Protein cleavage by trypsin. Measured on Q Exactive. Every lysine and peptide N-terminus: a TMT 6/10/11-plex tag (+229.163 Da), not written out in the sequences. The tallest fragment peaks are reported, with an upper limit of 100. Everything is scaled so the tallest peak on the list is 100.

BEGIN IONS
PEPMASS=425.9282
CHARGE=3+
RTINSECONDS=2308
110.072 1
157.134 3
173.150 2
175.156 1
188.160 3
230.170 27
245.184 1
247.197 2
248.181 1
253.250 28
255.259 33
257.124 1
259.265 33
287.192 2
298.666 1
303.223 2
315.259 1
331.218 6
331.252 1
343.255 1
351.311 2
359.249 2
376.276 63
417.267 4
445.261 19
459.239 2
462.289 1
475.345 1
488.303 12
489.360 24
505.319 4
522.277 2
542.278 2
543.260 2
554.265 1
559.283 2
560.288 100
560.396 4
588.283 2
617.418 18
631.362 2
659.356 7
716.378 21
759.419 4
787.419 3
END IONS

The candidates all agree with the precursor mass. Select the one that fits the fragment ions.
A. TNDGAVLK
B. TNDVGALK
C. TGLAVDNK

B

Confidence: high, 99%
Annotated peaks: b3 = 560.288, y1 = 376.276, intact tag = 230.170, y2 = 489.360, b5 = 716.378, b2 = 445.261, y4 = 617.418, b4 = 659.356, b1 = 331.218, y3 = 560.396, a2 = 417.267, a6 = 759.419, b6 = 787.419, a1 = 303.223, b3-NH3 = 543.260, a4 = 631.362, b3-H2O = 542.278, y1-NH3 = 359.249, y2^2 = 245.184